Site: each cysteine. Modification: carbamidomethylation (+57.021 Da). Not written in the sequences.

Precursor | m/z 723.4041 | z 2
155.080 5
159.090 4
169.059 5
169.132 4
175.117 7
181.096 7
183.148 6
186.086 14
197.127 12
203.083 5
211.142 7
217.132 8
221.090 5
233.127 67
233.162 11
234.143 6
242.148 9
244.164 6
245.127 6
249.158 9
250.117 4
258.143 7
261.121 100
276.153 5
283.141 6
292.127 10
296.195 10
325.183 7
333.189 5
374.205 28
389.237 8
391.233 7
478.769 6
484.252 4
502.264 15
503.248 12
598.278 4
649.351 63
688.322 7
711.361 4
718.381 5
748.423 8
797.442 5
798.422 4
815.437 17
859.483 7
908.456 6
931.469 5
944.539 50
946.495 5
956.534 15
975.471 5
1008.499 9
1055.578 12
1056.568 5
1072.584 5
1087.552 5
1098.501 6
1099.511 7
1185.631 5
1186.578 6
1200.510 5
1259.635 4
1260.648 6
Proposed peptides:
1) PYIQPVVPYIEK | very strong
Modifications: none
Chemical formula: C71H108N14O18
Precursor mass error: -2.0 ppm
Intensity explained: 59%
Backbone bonds with an ion: 7 of 11
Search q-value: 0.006
Residues whose order the peaks leave open: P1-Y2, P5-V6, P8-Y9, E11-K12
Labelled peaks:
169.13  int. PV-CO
197.13  int. PV
233.13  a2+
242.15  int. IQ
258.14  y2-H2O+
261.12  b2+
276.15  y2+
296.20  int. PVV
325.18  int. QPV
374.21  b3+
389.24  y3+
484.25  b4-H2O+
502.26  b4+
503.25  int. PYIE
649.35  y5+
748.42  y6+
797.44  b7+
944.54  y8+
1055.58  y9-NH3+

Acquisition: The proteins had been digested by trypsin. Run on Q Exactive.